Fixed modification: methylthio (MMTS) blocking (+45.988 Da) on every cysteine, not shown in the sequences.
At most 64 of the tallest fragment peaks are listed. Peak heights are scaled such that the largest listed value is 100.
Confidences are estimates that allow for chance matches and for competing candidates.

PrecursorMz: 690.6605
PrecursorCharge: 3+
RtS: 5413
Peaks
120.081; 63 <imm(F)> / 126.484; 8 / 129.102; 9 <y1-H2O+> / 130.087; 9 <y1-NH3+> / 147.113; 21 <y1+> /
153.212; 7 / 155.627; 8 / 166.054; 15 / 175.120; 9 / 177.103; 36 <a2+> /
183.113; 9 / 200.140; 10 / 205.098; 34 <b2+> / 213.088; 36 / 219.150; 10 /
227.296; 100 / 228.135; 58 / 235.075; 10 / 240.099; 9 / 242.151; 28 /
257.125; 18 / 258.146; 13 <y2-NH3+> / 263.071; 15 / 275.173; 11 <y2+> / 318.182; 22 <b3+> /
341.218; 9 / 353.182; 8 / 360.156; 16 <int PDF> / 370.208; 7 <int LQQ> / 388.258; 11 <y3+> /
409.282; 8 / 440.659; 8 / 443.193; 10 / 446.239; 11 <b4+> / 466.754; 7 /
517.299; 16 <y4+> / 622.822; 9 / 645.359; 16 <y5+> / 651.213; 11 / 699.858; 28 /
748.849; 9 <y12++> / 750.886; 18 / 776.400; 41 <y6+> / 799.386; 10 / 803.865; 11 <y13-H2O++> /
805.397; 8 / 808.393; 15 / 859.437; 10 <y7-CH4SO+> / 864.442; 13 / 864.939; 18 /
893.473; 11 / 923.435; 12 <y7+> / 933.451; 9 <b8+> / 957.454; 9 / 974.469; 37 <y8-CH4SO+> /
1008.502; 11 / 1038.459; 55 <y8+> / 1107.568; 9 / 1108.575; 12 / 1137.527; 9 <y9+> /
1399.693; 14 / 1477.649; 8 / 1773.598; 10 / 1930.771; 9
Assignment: GFLQQPDFVN[Deamidated]M[Oxidation]MQEIQK - secure
Modified residues: deamidation on N10 and oxidation on M11 | Elemental formula: C91H140N22O29S2 | Calculated monoisotopic mass: 2068.9598 Da | Mass error: -0.1 ppm | Explained intensity: 44% | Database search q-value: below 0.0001 | Residues the ladder does not order: G1-F2, P6-F8

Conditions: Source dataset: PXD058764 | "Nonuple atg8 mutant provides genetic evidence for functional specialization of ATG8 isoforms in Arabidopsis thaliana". Sample organism: Arabidopsis thaliana. The sample: strain: Col-0; material: seedlings, 7-day-old; extract: streptavidin pull-down of biotinylated proteins, on-bead trypsin digest. Digestion protease: trypsin. Acquisition details: instrument Orbitrap Exploris 480, fragmentation HCD.